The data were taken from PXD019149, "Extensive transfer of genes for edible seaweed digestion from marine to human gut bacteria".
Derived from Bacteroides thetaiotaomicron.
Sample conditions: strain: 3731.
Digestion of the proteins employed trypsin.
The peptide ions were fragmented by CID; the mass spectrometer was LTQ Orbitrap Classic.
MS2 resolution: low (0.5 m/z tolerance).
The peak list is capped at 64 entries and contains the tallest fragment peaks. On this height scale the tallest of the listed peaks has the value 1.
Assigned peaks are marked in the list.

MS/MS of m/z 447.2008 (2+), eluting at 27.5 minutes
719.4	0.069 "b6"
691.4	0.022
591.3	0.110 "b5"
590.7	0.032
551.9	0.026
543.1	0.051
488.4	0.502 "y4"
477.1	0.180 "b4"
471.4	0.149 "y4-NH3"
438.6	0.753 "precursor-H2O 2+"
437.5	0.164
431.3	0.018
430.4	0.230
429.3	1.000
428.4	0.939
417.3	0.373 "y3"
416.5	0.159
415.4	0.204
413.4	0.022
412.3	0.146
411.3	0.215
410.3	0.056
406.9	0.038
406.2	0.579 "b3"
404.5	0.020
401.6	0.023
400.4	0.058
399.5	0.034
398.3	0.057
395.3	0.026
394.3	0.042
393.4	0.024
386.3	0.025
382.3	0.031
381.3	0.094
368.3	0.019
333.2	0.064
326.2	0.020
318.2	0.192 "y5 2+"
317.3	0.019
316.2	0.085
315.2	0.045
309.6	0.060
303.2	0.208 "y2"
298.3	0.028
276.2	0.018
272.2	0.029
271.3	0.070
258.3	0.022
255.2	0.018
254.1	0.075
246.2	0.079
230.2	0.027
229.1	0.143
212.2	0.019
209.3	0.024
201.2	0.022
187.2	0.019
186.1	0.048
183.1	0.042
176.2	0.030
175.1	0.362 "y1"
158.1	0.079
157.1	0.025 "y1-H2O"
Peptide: [Gln->pyro-Glu]-QFM[Oxidation]ANQR (98%)
PTMs: cyclisation to pyroglutamate on the N-terminus and oxidation on M3 | Formula: C37H56N12O12S | Precursor error: +1.0 ppm | Bonds covered: 5 of 6 | Species: Bacteroides thetaiotaomicron | Measured neutral mass: 892.387 Da | Residues the ladder does not order: Q1-F2